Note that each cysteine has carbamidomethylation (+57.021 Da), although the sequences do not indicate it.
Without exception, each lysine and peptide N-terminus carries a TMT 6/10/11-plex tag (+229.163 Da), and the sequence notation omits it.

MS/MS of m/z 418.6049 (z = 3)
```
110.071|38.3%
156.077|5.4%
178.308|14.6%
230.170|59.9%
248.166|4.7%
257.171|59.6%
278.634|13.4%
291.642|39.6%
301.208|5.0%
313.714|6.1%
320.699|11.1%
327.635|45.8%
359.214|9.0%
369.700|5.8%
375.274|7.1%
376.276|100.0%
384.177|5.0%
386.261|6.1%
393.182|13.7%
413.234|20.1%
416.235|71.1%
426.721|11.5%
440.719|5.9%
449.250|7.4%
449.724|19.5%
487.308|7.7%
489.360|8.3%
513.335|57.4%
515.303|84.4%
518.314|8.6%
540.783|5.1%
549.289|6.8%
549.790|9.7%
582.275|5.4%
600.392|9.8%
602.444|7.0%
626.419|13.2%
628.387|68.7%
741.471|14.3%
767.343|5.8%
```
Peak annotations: y(1)+ +K = 376.276, y(2)+ +H = 513.335, y(2)++ = 257.171, y(3)+ +L = 626.419, y(3)++ = 313.714, b(1)+ +A = 301.208, b(2)+ +D = 416.235, b(3)+ +V = 515.303, b(4)+ +L = 628.387, b(5)+ +L = 741.471, a(3)+ = 487.308, a(4)+ = 600.392, Imm-H = 110.071, tag ion = 230.170
Peptide matches:
1. ADVLLHK (firm, 98%)
Molecular formula: C52[13C]8H102N12[15N]2O14
Precursor mass error: +1.6 ppm
Backbone bonds with an ion: 6 of 6
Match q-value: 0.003
Measured neutral mass: 1252.793 Da
Order taken from the database: none

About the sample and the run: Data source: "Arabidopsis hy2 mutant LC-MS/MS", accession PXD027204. The sample originates from Arabidopsis thaliana. Experimental condition: strain: Col-4; material: seedlings; genotype: wild type; medium: half-strength Murashige and Skoog, 1% sucrose, agar; fraction: 5. The protease used was trypsin. Recorded with HCD fragmentation (instrument: Orbitrap Fusion Lumos).